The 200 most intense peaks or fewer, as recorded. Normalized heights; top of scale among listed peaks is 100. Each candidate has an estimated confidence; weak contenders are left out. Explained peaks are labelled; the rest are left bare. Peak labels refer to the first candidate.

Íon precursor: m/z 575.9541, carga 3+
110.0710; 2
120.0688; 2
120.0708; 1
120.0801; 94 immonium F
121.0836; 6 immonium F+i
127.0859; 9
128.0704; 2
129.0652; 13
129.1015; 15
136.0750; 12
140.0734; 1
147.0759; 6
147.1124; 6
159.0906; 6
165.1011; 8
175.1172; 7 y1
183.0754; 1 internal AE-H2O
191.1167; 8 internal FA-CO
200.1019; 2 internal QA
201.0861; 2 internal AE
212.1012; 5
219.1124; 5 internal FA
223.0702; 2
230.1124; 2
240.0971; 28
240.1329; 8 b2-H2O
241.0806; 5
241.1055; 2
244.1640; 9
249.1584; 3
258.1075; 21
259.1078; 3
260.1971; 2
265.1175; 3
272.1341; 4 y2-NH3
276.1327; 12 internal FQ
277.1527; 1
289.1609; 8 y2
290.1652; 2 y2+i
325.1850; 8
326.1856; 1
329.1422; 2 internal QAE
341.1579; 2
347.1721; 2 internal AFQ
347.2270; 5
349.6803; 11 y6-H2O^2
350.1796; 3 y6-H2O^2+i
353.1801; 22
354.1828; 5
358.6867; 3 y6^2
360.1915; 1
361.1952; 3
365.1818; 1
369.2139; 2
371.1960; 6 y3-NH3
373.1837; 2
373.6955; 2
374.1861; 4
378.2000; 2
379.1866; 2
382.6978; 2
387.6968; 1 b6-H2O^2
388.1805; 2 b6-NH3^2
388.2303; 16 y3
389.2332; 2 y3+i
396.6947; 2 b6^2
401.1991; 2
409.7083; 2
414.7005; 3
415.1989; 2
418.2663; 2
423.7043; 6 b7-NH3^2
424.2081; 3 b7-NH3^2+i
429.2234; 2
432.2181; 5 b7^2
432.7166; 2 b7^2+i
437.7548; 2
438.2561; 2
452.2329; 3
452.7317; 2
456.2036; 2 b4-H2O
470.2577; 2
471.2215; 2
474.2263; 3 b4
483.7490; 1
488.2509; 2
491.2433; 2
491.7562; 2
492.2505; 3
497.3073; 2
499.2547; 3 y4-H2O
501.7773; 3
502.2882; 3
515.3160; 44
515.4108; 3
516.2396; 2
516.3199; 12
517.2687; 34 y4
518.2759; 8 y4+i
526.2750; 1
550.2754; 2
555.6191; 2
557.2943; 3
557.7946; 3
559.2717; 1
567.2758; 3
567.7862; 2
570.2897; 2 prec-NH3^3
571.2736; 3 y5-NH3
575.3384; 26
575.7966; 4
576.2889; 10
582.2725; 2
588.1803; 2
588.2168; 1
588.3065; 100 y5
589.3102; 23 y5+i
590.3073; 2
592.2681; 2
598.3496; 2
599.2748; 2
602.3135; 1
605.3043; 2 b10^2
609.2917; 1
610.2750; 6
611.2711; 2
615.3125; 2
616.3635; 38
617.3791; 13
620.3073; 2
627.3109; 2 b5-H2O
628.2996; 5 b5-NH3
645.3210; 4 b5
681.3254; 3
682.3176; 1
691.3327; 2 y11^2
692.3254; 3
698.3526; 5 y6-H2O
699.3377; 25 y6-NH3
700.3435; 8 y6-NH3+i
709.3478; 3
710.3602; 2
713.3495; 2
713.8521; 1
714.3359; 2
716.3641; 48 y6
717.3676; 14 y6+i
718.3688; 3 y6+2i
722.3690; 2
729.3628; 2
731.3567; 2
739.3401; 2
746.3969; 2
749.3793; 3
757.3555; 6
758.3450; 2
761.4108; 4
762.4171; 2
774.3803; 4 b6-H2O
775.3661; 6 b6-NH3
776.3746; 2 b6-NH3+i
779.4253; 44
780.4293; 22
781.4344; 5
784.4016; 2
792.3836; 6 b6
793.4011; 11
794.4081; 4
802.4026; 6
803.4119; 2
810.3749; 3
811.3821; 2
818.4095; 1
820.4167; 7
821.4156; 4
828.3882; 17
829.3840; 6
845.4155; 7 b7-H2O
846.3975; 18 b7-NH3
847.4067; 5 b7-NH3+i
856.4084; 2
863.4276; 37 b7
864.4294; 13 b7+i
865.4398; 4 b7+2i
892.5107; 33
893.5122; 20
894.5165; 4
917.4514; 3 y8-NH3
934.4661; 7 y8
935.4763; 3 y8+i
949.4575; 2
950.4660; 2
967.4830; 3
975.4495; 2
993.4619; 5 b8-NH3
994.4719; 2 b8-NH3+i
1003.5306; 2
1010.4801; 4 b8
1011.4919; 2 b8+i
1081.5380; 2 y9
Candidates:
  EKSEK(carb)FAFQAEVNR [probable]
Mass error: -4.5 ppm; Explained intensity: 47%; Bond coverage: 11 of 13; Taxon: Homo sapiens; Neutral mass: 1724.840 Da

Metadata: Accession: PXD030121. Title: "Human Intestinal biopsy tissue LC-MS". The biological source of the sample is Homo sapiens. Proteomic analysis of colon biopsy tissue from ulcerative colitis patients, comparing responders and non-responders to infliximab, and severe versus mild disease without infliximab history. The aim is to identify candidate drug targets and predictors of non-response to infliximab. Experimental condition: material: colon biopsy tissue; clinical group: severe ulcerative colitis; treatment: none (no infliximab history). The proteins were cleaved with trypsin. Fragmentation: HCD; instrument: Orbitrap Exploris 480.